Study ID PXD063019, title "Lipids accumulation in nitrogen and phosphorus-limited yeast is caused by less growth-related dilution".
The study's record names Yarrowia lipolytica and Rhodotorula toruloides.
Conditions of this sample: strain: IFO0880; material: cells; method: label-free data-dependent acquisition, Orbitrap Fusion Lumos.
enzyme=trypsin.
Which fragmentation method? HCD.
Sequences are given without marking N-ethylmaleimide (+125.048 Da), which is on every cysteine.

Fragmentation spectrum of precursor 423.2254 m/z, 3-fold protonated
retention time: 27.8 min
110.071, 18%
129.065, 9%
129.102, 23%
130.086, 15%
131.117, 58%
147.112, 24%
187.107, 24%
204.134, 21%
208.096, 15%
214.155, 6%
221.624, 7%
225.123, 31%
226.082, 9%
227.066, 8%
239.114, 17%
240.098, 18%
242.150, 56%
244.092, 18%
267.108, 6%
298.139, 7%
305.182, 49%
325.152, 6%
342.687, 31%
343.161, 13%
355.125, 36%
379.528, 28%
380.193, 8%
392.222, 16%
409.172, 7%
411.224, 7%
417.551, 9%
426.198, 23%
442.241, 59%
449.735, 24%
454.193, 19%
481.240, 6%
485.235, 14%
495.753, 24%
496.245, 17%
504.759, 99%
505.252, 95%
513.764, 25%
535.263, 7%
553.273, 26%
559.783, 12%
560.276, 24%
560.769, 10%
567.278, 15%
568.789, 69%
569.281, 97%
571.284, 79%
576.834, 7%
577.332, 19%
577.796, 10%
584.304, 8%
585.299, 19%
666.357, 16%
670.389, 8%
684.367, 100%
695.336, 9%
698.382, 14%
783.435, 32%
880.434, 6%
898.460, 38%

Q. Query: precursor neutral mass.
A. From (m/z − 1.00728) × 3 we get 1266.654 Da.

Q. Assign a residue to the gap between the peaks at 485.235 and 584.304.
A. Here the gap is 99.069, a match for valine (V) with its residue mass of 99.068.

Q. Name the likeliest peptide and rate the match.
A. LQQDVLEHTGK
Est. probability: 99%
Alternative assignments: none in contention

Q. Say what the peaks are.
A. 684.367 (y6) | 504.759 (y9-H2O++) | 569.281 (y10-NH3++) | 505.252 (y9-NH3++) | 571.284 (y5) | 568.789 (y10-H2O++) | 442.241 (y4) | 242.150 (b2) | 305.182 (y3) | 898.460 (y8) | 783.435 (y7) | 342.687 (y6++) | 225.123 (b2-NH3) | 553.273 (y5-H2O) | 513.764 (y9++) | 187.107 (y2-NH3) | 449.735 (y8++) | 147.112 (y1) | 129.102 (y1-H2O) | 204.134 (y2) | 244.092 (int QD) | 110.071 (immonium H) | 239.114 (int HT) | 392.222 (y7++) | 666.357 (y6-H2O) | 130.086 (y1-NH3) | 567.278 (b5-NH3) | 485.235 (b4) | 343.161 (int QDV) | 577.796 (y10++) | 417.551 (precursor-NH3+++) | 380.193 (int LEH) | 584.304 (b5) | 221.624 (y4++) | 481.240 (int LEHT) | 267.108 (int EH) | 214.155 (a2)